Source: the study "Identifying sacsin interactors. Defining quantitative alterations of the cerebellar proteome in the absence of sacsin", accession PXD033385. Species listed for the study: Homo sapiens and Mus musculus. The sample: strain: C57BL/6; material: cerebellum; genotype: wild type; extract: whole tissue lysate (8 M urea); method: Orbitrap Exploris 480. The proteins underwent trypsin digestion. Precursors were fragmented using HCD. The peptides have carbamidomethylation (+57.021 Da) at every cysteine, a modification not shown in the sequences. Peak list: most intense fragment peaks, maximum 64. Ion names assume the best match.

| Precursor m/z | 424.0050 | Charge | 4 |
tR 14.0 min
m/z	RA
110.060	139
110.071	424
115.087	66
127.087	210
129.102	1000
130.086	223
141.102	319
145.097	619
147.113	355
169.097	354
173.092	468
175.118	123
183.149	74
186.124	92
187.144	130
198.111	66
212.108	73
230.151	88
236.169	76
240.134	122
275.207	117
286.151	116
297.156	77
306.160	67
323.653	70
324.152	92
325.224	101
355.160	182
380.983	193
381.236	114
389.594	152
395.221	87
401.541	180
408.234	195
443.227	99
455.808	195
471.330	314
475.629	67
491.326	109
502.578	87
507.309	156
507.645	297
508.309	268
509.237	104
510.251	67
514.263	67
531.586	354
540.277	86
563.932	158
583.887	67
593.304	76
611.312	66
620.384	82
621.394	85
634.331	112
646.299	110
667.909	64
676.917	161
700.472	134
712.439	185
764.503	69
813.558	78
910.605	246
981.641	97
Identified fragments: y1-H2O = 129.10, y1-NH3 = 130.09, a2 = 145.10, y1 = 147.11, b2 = 173.09, y4++ = 236.17, PAA internal = 240.13, y2 = 275.21, KPV internal = 325.22, PAAD internal = 355.16, y15++++ = 380.98, y15++++ isotope = 381.24, y11+++ = 389.59, b13+++ = 408.23, y8++ = 455.81, y4 = 471.33, y9++ = 491.33, y15+++ = 507.65, b6-H2O = 509.24, PAADGK internal = 540.28, y11++ = 583.89, y13-H2O++ = 667.91, y13++ = 676.92, y6 = 700.47, y14++ = 712.44, y7 = 813.56, y8 = 910.61, y9 = 981.64
Putative peptide: ATPAADGKAPLTKPVKK
Est. probability: 99%
Modifications: none; Molecular formula: C76H133N21O22; Calculated mass: 1691.9934 Da; Precursor mass error: -1.5 ppm; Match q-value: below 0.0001; From protein: Cell cycle exit and neuronal differentiation protein 1 (Cend1, Q9JKC6); Species: Mus musculus; Stretches of unproven order: A1-T2, A5-D6, G7-K8, T12-K13, P14-V15